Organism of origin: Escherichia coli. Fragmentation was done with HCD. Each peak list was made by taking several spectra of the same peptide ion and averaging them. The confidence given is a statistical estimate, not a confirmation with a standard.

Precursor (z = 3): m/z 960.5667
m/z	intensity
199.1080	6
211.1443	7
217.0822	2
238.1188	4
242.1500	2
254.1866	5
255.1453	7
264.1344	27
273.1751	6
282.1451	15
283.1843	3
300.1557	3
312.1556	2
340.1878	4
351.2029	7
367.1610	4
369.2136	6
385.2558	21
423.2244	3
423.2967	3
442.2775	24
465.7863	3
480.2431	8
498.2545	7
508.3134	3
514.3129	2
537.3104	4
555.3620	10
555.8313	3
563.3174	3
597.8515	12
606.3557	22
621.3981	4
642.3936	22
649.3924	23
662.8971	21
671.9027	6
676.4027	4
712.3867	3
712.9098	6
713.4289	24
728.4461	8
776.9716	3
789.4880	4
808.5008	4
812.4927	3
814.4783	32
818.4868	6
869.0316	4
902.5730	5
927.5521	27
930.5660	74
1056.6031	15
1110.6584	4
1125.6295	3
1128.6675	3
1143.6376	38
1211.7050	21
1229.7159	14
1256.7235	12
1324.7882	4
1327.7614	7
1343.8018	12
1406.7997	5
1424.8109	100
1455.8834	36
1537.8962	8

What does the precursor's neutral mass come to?
Result 2878.678 Da; calc: (m/z − 1.00728) × 3.

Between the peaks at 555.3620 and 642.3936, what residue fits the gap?
For a gap of 87.0316, the match is serine (S), with residue mass 87.0320.

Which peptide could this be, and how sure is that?
LPEPVLPALPTTILPAISELTASLGIPR
Confidence: secure, 98%

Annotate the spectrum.
199.1080 (internal-PT); 211.1443 (b2); 217.0822 (internal-SE); 255.1453 (y2-NH3); 282.1451 (internal-PTT-H2O); 300.1557 (internal-PTT); 340.1878 (b3); 369.2136 (internal-PAIS); 385.2558 (y3); 423.2244 (internal-PEPV); 442.2775 (y4); 498.2545 (internal-PAISE); 555.3620 (y5); 563.3174 (y11-H2O++); 621.3981 (a6); 642.3936 (y6); 649.3924 (b6); 712.9098 (y14++); 713.4289 (y7); 814.4783 (y8); 902.5730 (a9); 930.5660 (b9); 1056.6031 (y10); 1110.6584 (b11-H2O); 1125.6295 (y11-H2O); 1128.6675 (b11); 1143.6376 (y11); 1211.7050 (b12-H2O); 1229.7159 (b12); 1256.7235 (y12); 1324.7882 (b13-H2O); 1327.7614 (y13); 1406.7997 (y14-H2O); 1424.8109 (y14); 1455.8834 (b14); 1537.8962 (y15)

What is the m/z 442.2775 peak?
m/z 442.2775: y4, the last 4 residues (GIPR), charge 1+.

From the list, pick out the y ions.
y3, y4, y5, y6, y7, y8, y10, y11, y12, y13, y14 and y15.

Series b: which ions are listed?
b2, b3, b6, b9, b11, b12 and b14.

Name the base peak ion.
m/z 1424.8109 is identified as y14, representing the last 14 residues (PAISELTASLGIPR), charge 1+.